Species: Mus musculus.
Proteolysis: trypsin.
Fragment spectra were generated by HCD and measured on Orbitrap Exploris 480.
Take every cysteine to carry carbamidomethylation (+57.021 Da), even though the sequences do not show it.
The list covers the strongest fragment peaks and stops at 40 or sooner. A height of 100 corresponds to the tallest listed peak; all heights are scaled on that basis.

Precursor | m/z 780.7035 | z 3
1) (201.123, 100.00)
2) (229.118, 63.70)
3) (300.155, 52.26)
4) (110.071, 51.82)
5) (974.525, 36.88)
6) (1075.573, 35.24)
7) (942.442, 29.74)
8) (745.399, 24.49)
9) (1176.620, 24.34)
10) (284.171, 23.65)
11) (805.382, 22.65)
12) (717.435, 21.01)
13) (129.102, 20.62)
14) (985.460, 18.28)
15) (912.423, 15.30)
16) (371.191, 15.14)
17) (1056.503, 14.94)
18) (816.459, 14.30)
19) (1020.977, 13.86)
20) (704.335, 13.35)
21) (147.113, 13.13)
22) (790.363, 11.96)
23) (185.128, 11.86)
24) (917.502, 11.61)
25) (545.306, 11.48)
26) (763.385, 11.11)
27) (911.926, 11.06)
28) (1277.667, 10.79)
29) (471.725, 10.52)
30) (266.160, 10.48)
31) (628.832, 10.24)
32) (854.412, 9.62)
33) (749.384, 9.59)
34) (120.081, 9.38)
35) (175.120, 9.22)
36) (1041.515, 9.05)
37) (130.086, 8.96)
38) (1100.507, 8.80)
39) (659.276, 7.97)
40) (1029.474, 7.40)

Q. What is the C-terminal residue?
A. Lysine, i.e. K.

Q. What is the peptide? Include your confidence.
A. DLAAFDKSHDQAVHTYQEHK
Chance of being right: 99%

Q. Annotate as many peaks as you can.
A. 147.113 y1, 284.171 y2, 704.335 y5, 805.382 y6, 942.442 y7, 471.725 y7++, 1041.515 y8, 790.363 y13++, 854.412 y14++, 911.926 y15++, 1020.977 y17++, 1056.503 y18++, 229.118 b2, 300.155 b3, 371.191 b4, 1100.507 b10, 129.102 y1-H2O, 130.086 y1-NH3, 266.160 y2-H2O, 201.123 a2, 185.128 internal LA, 110.071 imm(H), 120.081 imm(F), 912.423 y15++ iso1

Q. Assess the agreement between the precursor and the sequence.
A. Against the calculated m/z of 780.7050, the error is -1.9 ppm.

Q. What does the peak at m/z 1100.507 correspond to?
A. What appears at m/z 1100.507 is b10, namely the first 10 residues (DLAAFDKSHD), charge 1+.